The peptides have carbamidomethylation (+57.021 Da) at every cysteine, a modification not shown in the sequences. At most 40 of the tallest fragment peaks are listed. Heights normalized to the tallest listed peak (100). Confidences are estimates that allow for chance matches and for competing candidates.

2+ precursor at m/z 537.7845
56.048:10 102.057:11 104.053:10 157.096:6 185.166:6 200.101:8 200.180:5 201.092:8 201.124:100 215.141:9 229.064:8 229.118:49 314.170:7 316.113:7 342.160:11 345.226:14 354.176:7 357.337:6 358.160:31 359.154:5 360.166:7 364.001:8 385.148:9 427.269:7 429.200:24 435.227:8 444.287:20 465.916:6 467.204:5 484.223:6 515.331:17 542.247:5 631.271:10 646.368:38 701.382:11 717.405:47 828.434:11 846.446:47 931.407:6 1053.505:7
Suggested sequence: DIEAMAVGLR
Match confidence: secure
Chemical formula: C45H79N13O15S
Calculated monoisotopic mass: 1073.5539 Da
Precursor mass error: +0.5 ppm
Intensity explained: 71%
Cleavages seen: 6 of 9
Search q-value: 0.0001
Source protein: Tryptophanase (tnaA, I3R0J3)
Organism: Haloferax mediterranei
Observed mass: 1073.554 Da
Order taken from the database: D1-I2, G8-R10
Peak labels: 201.124 (a2); 229.118 (b2); 846.446 (y8); 717.405 (y7); 646.368 (y6); 358.160 (b3); 429.200 (b4); 444.287 (y4); 515.331 (y5); 345.226 (y3); 828.434 (y8-H2O); 631.271 (b6); 104.053 (immonium M); 314.170 (int(IEA)); 427.269 (y4-NH3); 157.096 (int(VG))

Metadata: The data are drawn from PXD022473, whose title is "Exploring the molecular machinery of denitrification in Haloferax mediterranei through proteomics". The sample under study is from Haloferax mediterranei ATCC 33500. Recorded for this sample: strain: R-4 (ATCC 33500); material: membrane fraction (detergent micelles); genotype: wild type; treatment: anaerobic with 50 mM nitrate (denitrifying); time: 6 days anaerobic incubation; medium: 20% salt water with 0.5% yeast extract; extract: Triton X-100 solubilised membrane proteins; method: reversed-phase peptide LC, positive ESI QTOF, Auto MS/MS. Digest: trypsin. Fragmentation: CID.